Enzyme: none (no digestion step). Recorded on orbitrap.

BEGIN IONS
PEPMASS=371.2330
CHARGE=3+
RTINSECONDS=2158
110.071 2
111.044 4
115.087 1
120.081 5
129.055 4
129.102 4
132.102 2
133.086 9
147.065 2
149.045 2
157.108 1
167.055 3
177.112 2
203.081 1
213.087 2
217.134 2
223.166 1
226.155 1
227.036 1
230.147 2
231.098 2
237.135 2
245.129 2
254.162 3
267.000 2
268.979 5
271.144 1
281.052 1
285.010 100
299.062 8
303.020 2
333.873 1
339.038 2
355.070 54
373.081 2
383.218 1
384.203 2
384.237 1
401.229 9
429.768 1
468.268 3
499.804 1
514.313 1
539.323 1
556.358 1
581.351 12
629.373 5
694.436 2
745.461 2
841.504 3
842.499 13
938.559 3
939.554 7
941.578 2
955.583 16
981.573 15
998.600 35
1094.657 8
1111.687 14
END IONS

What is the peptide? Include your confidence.
RPFLPRRGL
Assignment confidence: almost certain
Close rivals: none

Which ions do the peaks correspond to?
imm(F) 120.08
y1 132.10
b2-NH3 237.14
b2 254.16
b3-H2O 383.22
b3-NH3 384.20
b6++ 384.24
b3 401.23
y7++ 429.77
b4 514.31
y5-NH3 581.35
y6-NH3 694.44
y7-NH3 841.50
y8-NH3 938.56
y8 955.58
p 1111.69

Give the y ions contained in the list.
y1, y7 and y8.

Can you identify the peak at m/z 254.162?
m/z 254.162 = b2; the first 2 residues (RP), charge 1+.